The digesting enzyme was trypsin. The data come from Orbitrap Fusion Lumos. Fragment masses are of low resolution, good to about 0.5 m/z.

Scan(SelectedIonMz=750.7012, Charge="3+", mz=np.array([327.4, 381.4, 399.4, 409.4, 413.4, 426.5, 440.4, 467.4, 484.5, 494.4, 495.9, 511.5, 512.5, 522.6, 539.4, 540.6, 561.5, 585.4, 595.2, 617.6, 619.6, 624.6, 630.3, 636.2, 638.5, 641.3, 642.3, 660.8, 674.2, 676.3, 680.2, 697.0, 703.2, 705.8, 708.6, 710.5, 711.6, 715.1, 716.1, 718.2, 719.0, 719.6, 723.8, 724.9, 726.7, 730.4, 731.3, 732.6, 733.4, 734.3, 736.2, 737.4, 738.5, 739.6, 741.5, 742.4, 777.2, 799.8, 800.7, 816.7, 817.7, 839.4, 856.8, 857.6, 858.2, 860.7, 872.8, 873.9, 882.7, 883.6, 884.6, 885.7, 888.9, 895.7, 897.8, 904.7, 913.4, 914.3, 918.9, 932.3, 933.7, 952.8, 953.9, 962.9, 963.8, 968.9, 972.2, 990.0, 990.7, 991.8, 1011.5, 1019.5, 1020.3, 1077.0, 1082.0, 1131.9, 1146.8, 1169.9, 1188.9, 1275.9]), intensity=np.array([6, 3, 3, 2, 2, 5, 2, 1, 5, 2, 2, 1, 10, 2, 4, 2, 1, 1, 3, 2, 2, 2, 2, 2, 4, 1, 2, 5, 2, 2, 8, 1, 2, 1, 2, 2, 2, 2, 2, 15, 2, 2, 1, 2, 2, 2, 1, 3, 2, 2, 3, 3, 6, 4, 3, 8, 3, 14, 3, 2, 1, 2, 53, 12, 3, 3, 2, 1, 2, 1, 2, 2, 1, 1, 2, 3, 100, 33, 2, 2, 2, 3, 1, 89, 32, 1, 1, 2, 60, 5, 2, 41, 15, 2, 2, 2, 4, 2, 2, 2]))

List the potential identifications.
VNIVINYDMPESADTYLHR - 0.99

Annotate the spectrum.
b3 (327.4), b4 (426.5), b5 (539.4), b5 13C (540.6), y10^2+ (595.2), y12^2+ (718.2), y13^2+ (799.8), y14^2+ (856.8), y15^2+ or b16^2+ (913.4), y16^2+ (962.9), y17^2+ (1019.5)

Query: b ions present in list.
b3, b4 and b5.

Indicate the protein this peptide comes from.
RNA helicase (SELMODRAFT_446187, D8SPE8), residues 358 to 376; the same sequence is also encoded elsewhere (other genes: 1).

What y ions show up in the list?
y10, y12, y13, y14, y16 and y17.